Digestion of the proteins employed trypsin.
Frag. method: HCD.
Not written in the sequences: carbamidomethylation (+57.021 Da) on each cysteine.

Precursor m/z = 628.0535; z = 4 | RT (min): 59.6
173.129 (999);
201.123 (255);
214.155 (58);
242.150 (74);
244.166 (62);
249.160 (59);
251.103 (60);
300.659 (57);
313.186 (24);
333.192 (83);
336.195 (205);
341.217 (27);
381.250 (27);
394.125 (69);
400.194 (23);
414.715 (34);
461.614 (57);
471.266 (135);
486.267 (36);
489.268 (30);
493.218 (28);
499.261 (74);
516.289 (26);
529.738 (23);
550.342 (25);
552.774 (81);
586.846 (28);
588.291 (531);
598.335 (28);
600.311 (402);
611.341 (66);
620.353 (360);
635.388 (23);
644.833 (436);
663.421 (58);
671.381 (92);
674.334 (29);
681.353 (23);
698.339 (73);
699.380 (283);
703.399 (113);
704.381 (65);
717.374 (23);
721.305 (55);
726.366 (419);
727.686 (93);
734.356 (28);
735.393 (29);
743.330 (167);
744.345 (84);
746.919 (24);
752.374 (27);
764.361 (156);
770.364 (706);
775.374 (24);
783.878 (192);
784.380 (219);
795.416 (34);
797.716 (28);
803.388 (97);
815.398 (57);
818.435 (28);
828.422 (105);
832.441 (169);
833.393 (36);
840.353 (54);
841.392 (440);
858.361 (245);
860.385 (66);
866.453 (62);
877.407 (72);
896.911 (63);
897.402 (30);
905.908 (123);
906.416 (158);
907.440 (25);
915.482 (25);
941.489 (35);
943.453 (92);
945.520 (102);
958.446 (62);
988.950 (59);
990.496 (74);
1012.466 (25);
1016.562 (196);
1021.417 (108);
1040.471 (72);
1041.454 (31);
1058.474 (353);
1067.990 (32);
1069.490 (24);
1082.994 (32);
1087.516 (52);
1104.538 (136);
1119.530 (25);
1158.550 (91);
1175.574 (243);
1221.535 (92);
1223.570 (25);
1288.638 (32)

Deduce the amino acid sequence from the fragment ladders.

Precursor: m/z 628.0535; charge: 4+; neutral mass: 2508.185 Da.

y series, reading in from the C-terminus, initial value water plus a proton (19.018):
y2 333.192: +314.174 = possibly K + W
y3 493.218: +160.026 = C(+57.02)
y5 721.305: +228.087 = possibly M + P, or N + N
y6 877.407: +156.102 = R
y7 990.496: +113.089 = L/I
y8 1104.538: +114.042 = N
y9 1175.574: +71.036 = A
Remainder from the last y ion to MH+: 1333.62 = an unassigned stretch

From a start of one proton (1.007), the b ions read from the N-terminal end:
b2 201.123: +200.116 = possibly L/I + S, or T + V
b4 486.267: +285.144 = possibly E + R, or V + W
b5 600.311: +114.044 = N
b6 699.380: +99.069 = V
b7 828.422: +129.042 = E
b8 943.453: +115.031 = D
b9 1058.474: +115.021 = D
b10 1221.535: +163.061 = Y

Joining the ladders at b 1221.535 and y 1175.574: 113.09 = L/I

The steps fix [gap 200.116][gap 285.144]NVEDDYLANLR[gap 228.087]C[gap 314.174], where a mass stands for residues that they leave open. Each L may be isoleucine.

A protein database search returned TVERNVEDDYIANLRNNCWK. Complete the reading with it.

- TV: calculated 200.116, observed 200.116
- ER: calculated 285.144, observed 285.144
- NN: calculated 228.086, observed 228.087
- WK: calculated 314.174, observed 314.174
Total: 2508.182 Da calculated, 2508.185 Da from the precursor.

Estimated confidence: 99%
Peak annotations:
y2: 333.192
y3: 493.218
y5: 721.305
y6: 877.407
y7: 990.496
y8: 1104.538
y8++: 552.774
y9: 1175.574
y9++: 588.291
y10++: 644.833
y11++: 726.366
y12++: 783.878
y13++: 841.392
y14++: 905.908
y16++: 1012.466
y18+++: 770.364
y19+++: 803.388
b2: 201.123
b4: 486.267
b5: 600.311
b5++: 300.659
b6: 699.380
b7: 828.422
b7++: 414.715
b8: 943.453
b9: 1058.474
b9++: 529.738
b10: 1221.535
y6-NH3: 860.385
y8-NH3: 1087.516
y9-NH3: 1158.550
y12-NH3++: 775.374
y14-H2O++: 896.911
y14-NH3++: 897.402
b9-H2O: 1040.471
b9-NH3: 1041.454
a2: 173.129
a6: 671.381
internal-DDY: 394.125
internal-ERN: 400.194
internal-VERN: 499.261
y12++ M+1: 784.380
y14++ M+1: 906.416